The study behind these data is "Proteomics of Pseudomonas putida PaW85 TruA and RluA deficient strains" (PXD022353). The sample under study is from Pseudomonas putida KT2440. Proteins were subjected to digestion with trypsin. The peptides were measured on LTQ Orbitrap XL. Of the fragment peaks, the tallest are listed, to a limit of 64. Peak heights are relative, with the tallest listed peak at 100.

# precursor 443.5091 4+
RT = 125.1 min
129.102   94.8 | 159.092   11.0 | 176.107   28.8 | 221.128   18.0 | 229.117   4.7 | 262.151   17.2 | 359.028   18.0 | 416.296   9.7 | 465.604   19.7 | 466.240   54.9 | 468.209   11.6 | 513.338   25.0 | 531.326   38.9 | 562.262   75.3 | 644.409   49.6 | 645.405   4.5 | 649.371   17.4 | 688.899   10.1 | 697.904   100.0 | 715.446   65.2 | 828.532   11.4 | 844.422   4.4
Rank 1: FTKPPTGDVLAIDRIK [0.99]
Molecular formula: C81H135N21O23; Theoretical neutral mass: 1770.0040 Da; Cleavages seen: 8 of 15; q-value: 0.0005; Taxon: Pseudomonas putida; Measured neutral mass: 1770.007 Da; Residues whose order the peaks leave open: F1-K3, P5-D8, R14-K16
Explained peaks: {"y1-H2O": 129.102, "a2": 221.128, "internal ID": 229.117, "y3": 416.296, "y13+++": 465.604, "internal PPTGD": 468.209, "y4": 531.326, "y5": 644.409, "y12++": 649.371, "y13-H2O++": 688.899, "y13++": 697.904, "y6": 715.446, "y7": 828.532, "b8": 844.422}